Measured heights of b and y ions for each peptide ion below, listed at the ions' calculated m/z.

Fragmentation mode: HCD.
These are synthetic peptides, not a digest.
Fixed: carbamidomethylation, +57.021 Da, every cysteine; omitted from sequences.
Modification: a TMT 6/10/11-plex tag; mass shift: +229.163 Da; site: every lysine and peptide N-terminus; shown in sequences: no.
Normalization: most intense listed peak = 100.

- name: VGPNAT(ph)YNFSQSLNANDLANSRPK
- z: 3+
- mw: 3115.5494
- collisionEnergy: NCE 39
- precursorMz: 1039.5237
# m/z (Th),height,Ion
329.239,60,b1+
358.734,5,y4++
376.276,49,y1+
386.260,43,b2+
415.756,5,y5++
451.274,5,y6++
473.328,100,y2+
507.816,46,y7++
565.330,6,y8++
597.356,32,b4+
657.870,6,y10++
668.393,30,b5+
714.891,7,y11++
716.462,6,y4+
771.433,6,y12++
814.950,9,y13++
830.505,12,y5+
901.542,17,y6+
922.495,6,y15++
1014.626,31,y7+
1129.653,9,y8+
1243.696,16,y9+
1314.733,14,y10+
1428.776,19,y11+
1541.860,5,y12+
1628.892,9,y13+
END

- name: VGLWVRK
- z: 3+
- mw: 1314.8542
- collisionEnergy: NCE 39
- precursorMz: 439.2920
# m/z (Th),height,Ion
266.692,4,y2++
316.226,5,y3++
329.239,17,b1+
376.276,73,y1+
386.260,52,b2+
409.266,5,y4++
465.808,2,y5++
470.800,12,b6++
494.319,32,y6++
499.344,100,b3+
532.377,2,y2+
685.423,34,b4+
784.492,7,b5+
817.525,2,y4+
987.630,5,y6+
END

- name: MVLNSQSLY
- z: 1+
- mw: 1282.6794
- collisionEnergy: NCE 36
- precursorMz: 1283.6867
# m/z (Th),height,Ion
361.211,100,b1+
460.279,94,b2+
573.363,50,b3+
687.406,49,b4+
774.438,24,b5+
902.497,21,b6+
989.529,15,b7+
1102.613,2,b8+
END

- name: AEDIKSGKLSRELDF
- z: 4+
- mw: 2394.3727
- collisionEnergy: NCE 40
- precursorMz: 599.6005
# m/z (Th),height,Ion
166.086,19,y1+
281.113,10,y2+
301.207,11,b1+
430.250,14,b2+
506.315,23,b8+++
508.313,14,b5++
544.010,18,b9+++
545.277,100,b3+
551.829,4,b6++
573.020,15,b10+++
580.014,4,y11+++
580.340,5,b7++
617.708,50,y12+++
647.372,6,y9++
656.051,5,y13+++
658.361,5,b4+
668.068,13,b12+++
690.888,8,y10++
699.065,26,y14+++
879.457,3,y7+
END

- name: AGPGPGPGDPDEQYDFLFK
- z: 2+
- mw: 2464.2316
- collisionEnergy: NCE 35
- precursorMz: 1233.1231
# m/z (Th),height,Ion
301.207,18,b1+
358.229,24,b2+
376.276,41,y1+
455.282,3,b3+
512.303,30,b4+
523.344,34,y2+
636.428,17,y3+
666.377,22,b6+
783.497,43,y4+
820.451,5,b8+
898.524,12,y5+
900.438,4,y13++
935.478,100,b9+
977.475,7,y15++
1005.986,2,y16++
1054.512,8,y17++
1061.587,10,y6+
1083.023,6,y18++
1147.558,18,b11+
1189.646,8,y7+
1276.601,7,b12+
1318.688,17,y8+
1404.659,7,b13+
1433.715,2,y9+
1530.768,71,y10+
1567.723,2,b14+
1645.795,2,y11+
1682.750,12,b15+
1702.816,3,y12+
1799.869,5,y13+
1829.818,3,b16+
1942.902,2,b17+
1953.943,4,y15+
END

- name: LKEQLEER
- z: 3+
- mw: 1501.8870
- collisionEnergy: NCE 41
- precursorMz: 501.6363
# m/z (Th),height,Ion
175.119,100,y1+
304.162,85,y2+
343.254,13,b1+
350.760,11,b2++
415.281,45,b3++
433.204,6,y3+
479.310,78,b4++
535.852,33,b5++
546.288,8,y4+
580.827,13,y7++
600.374,36,b6++
957.613,2,b4+
END

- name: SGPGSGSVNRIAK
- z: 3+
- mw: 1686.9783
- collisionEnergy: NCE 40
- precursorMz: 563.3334
# m/z (Th),height,Ion
317.202,36,b1+
358.753,6,y4++
374.224,30,b2+
376.276,50,y1+
415.774,8,y5++
447.313,100,y2+
465.308,2,y6++
528.298,17,b4+
537.335,8,y8++
560.397,60,y3+
564.802,29,b10++
580.851,7,y9++
609.362,8,y10++
615.330,19,b5+
621.344,6,b11++
656.862,7,b12++
657.888,35,y11++
672.351,29,b6+
686.399,57,y12++
759.383,62,b7+
858.452,25,b8+
972.495,13,b9+
1073.663,5,y8+
END

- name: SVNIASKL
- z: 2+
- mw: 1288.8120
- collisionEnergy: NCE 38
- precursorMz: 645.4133
# m/z (Th),height,Ion
132.102,4,y1+
317.202,82,b1+
416.271,56,b2+
489.360,28,y2+
530.314,100,b3+
576.392,59,y3+
579.866,70,b7++
643.398,71,b4+
647.429,97,y4+
714.435,56,b5+
760.513,27,y5+
801.467,21,b6+
874.556,49,y6+
973.624,28,y7+
END

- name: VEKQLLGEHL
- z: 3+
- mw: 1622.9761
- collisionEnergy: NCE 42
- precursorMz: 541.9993
# m/z (Th),height,Ion
132.102,3,y1+
269.161,68,y2+
329.239,16,b1+
398.203,2,y3+
408.273,27,b3++
455.225,6,y4+
472.302,100,b4++
528.845,94,b5++
568.309,2,y5+
585.387,48,b6++
613.897,75,b7++
678.419,52,b8++
943.598,2,b4+
1056.682,1,b5+
END

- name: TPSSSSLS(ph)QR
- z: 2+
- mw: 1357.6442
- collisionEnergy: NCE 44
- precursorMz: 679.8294
# m/z (Th),height,Ion
175.119,95,y1+
303.178,25,y2+
331.218,100,b1+
515.303,11,b3+
602.335,16,b4+
689.367,24,b5+
776.399,23,b6+
END

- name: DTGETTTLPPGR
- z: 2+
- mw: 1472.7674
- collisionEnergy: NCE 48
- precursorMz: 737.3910
# m/z (Th),height,Ion
175.119,64,y1+
232.140,7,y2+
329.193,30,y3+
345.197,68,b1+
426.246,100,y4+
446.245,20,b2+
503.266,30,b3+
539.330,15,y5+
632.309,63,b4+
640.378,6,y6+
733.357,28,b5+
741.425,4,y7+
834.404,17,b6+
842.473,6,y8+
935.452,9,b7+
1028.537,2,y10+
1048.536,2,b8+
1129.585,7,y11+
END

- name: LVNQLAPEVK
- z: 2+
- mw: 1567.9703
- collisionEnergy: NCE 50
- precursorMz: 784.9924
# m/z (Th),height,Ion
343.254,100,b1+
376.276,30,y1+
442.323,36,b2+
475.344,16,y2+
556.366,35,b3+
604.387,3,y3+
684.424,26,b4+
701.440,14,y4+
772.477,3,y5+
797.508,5,b5+
868.545,1,b6+
END

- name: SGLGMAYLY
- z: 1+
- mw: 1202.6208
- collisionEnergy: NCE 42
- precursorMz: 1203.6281
# m/z (Th),height,Ion
317.202,23,b1+
374.224,46,b2+
487.308,39,b3+
544.329,100,b4+
675.370,48,b5+
746.407,15,b6+
909.470,2,b7+
END